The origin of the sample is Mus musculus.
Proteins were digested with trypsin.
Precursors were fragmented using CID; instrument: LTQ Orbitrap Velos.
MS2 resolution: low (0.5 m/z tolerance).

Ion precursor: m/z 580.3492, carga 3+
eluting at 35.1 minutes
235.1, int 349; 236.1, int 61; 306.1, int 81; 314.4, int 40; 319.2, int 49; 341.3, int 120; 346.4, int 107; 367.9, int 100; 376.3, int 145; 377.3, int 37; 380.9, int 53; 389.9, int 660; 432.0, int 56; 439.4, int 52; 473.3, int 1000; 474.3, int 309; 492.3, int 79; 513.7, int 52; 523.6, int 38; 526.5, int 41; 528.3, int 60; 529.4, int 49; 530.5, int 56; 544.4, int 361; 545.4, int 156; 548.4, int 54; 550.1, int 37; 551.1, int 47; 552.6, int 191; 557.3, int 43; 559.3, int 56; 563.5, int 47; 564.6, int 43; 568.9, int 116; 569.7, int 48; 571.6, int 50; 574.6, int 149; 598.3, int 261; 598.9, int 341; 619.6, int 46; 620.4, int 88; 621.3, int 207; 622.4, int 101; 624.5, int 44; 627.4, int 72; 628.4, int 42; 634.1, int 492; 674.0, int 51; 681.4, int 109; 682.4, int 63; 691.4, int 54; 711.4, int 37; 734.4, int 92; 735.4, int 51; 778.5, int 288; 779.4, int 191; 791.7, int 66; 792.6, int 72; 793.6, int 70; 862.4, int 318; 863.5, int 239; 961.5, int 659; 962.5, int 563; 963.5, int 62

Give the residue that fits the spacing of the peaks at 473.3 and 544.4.
Gap of 71.1 observed, consistent with residue mass 71.0 for alanine (A).

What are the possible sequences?
[+229.1629]-EVYLQVPHAPK[+229.1629]
Confidence in the match: very high, 99%

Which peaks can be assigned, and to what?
{"341.3": "y4^2", "376.3": "y1", "377.3": "y1 isotope", "389.9": "y5^2", "439.4": "y6^2", "473.3": "y2", "474.3": "y2 isotope", "544.4": "y3", "545.4": "y3 isotope", "574.6": "prec-H2O^3", "598.3": "b8^2", "621.3": "b3", "622.4": "b3 isotope", "634.1": "b9^2", "681.4": "y4", "734.4": "b4", "735.4": "b4 isotope", "778.5": "y5", "862.4": "b5", "961.5": "b6"}

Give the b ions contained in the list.
b3, b4, b5, b6, b8 and b9.

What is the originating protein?
Sialoadhesin (Siglec1, Q62230), residues 230 to 240.

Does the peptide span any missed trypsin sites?
There are none.

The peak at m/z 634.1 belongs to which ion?
m/z: 634.1 | Ion: b9^2 | Description: the first 9 residues (EVYLQVPHA), charge 2+